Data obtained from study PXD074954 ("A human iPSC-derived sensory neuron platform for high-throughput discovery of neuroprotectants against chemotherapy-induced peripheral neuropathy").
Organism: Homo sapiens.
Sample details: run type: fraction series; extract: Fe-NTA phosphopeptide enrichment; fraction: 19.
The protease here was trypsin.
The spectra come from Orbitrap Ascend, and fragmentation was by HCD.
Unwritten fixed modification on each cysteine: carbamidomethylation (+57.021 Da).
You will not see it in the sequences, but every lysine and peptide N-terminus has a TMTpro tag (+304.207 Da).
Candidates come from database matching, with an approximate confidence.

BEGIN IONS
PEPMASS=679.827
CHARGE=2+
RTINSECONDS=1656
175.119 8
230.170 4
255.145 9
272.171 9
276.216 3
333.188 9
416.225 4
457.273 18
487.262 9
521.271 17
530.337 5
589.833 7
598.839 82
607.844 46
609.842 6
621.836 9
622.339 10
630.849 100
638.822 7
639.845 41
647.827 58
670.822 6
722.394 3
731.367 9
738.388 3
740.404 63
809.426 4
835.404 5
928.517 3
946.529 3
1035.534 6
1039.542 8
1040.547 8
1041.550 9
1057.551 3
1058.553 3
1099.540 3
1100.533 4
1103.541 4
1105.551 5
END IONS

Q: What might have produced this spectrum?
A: M(+15.99)S(+79.97)PGVAGSPR, near certain, 99%

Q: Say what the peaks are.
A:
* 175.12 = y1+
* 272.17 = y2+
* 416.23 = y4+
* 487.26 = y5+
* 740.40 = y8+
* 255.15 = y2-NH3+
* 722.39 = y8-H2O+
* 809.43 = y9-H3PO4+
* 521.27 = b2-H3PO4+
* 647.83 = p-CH4SO++
* 670.82 = p-H2O++